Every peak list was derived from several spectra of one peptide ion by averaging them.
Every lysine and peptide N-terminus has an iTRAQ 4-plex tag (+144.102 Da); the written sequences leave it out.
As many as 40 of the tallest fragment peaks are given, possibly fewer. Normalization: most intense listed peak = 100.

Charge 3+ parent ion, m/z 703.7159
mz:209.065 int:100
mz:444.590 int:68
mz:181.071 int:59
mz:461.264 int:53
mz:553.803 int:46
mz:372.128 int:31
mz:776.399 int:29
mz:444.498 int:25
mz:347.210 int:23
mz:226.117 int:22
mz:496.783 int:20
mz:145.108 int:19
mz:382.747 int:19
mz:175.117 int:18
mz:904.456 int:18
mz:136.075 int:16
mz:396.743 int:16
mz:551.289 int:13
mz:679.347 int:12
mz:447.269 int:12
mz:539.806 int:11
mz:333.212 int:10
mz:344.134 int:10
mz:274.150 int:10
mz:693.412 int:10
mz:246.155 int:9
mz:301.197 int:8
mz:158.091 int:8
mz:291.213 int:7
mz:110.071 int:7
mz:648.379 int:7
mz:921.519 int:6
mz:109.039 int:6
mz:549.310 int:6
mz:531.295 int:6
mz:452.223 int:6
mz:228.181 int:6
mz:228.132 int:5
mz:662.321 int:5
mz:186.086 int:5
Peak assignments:
136.075: immonium Y
145.108: whole tag
158.091: y(1)-NH3
175.117: y(1)
186.086: AN internal
226.117: PQ internal
228.132: QV internal
246.155: a(1)
274.150: b(1)
347.210: b(3)++
396.743: b(4)++
452.223: y(3)
461.264: b(5)++
496.783: b(6)++
551.289: y(4)
553.803: b(7)++
648.379: FKVE internal
662.321: y(5)-NH3
679.347: y(5)
693.412: b(3)
776.399: y(6)
904.456: y(8)
921.519: b(5)
Best match: EFKVEANVGAPQVNYR, 99%
PTMs: only the fixed ones | Formula: C89[13C]6H149N25[15N]2O27 | Calculated monoisotopic mass: 2108.1258 Da | Intensity explained: 49% | Bonds covered: 12 of 15 | Protein: Elongation factor G, chloroplastic (CPEFG, Q9SI75) | Position in protein: 555-570 | Protein's organism: Arabidopsis thaliana | Residues whose order the peaks leave open: F2-K3, G9-A10, N14-Y15

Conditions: Origin (species): Arabidopsis thaliana. For these spectra the fragmentation method was HCD.